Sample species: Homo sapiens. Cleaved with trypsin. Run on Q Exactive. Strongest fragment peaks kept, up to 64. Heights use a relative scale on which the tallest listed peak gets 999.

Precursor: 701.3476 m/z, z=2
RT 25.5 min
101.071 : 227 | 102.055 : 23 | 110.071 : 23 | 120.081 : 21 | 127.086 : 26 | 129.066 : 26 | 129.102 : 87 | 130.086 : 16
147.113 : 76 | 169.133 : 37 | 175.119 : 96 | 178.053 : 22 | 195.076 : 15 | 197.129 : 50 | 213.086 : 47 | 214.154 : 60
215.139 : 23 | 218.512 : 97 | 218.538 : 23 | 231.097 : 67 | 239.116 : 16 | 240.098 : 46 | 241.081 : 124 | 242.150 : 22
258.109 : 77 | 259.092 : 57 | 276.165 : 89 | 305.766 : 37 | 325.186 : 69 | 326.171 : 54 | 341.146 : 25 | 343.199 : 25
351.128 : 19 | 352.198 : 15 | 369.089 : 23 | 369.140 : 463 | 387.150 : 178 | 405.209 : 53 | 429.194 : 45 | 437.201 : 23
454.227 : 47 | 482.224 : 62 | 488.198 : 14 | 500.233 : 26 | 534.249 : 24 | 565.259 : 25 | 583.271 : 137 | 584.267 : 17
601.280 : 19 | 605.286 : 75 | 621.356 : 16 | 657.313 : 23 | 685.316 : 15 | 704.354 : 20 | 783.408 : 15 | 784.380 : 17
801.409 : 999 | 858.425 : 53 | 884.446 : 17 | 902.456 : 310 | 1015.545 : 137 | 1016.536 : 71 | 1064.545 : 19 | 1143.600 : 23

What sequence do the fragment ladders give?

With m/z 701.3476 and charge 2+, the precursor has a neutral mass of 1400.681 Da.

y ladder, starting at 19.018 for water plus a proton, read from the C-terminus:
y1 175.119: +156.101 = R
y2 276.165: +101.046 = T
y3 405.209: +129.044 = E
y4 534.249: +129.040 = E
y5 605.286: +71.037 = A
y6 704.354: +99.068 = V
y7 801.409: +97.055 = P
y8 902.456: +101.047 = T
y9 1015.545: +113.089 = L/I
y10 1143.600: +128.055 = Q
Last y ion to whole peptide (MH+): 258.09 = possibly E + E

Start at 1.007 (a proton) and follow the b series from the N-terminus:
b2 259.092: +258.085 = possibly E + E
b3 387.150: +128.058 = Q
b4 500.233: +113.083 = L/I
b5 601.280: +101.047 = T

That gives (258.085 Da)QLTPVAEETR; these steps do not settle the rest. L = Leu or Ile.

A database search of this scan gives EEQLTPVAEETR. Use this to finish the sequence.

EE weighs 258.085, for the gap of 258.085.
Whole peptide: calculated 1400.678 Da, measured 1400.681.

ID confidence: near certain
Marked peaks:
175.119: y1+
276.165: y2+
405.209: y3+
534.249: y4+
605.286: y5+
704.354: y6+
801.409: y7+
902.456: y8+
1015.545: y9+
1143.600: y10+
259.092: b2+
387.150: b3+
500.233: b4+
601.280: b5+
783.408: y7-H2O+
784.380: y7-NH3+
884.446: y8-H2O+
241.081: b2-H2O+
369.140: b3-H2O+
482.224: b4-H2O+
583.271: b5-H2O+
102.055: a1+
231.097: a2+
169.133: int. PV-CO
197.129: int. PV
214.154: int. QL-CO
215.139: int. LT
240.098: int. EQ-H2O
242.150: int. QL
258.109: int. EQ
325.186: int. QLT-H2O
343.199: int. QLT
429.194: int. VAEE
101.071: Q immonium